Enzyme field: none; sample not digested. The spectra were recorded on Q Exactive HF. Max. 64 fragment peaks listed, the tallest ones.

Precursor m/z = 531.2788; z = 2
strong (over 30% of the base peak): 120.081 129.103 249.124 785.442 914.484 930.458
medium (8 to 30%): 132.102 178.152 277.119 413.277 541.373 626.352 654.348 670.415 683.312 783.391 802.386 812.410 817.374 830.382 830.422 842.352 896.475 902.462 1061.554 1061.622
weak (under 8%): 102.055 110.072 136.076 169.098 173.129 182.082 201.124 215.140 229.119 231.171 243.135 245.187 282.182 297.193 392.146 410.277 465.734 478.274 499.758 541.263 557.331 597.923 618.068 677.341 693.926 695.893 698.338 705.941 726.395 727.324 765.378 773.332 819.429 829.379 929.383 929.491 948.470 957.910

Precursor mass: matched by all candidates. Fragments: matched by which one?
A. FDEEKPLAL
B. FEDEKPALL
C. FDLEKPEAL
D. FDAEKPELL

Answer: B
Matching the b and y ions to the spectrum gives 8 for A, 12 for B, 5 for C and 6 for D.

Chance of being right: 0.99
Assignments:
* 102.055 = Imm-E
* 120.081 = Imm-F
* 132.102 = y1
* 169.098 = PA internal
* 245.187 = y2
* 249.124 = a2
* 277.119 = b2
* 282.182 = PAL internal
* 297.193 = KPA internal
* 392.146 = b3
* 410.277 = KPAL internal
* 413.277 = y4
* 465.734 = b8^2
* 541.373 = y5
* 670.415 = y6
* 785.442 = y7
* 817.374 = b7
* 896.475 = y8-H2O
* 902.462 = a8
* 914.484 = y8
* 930.458 = b8
* 1061.554 = p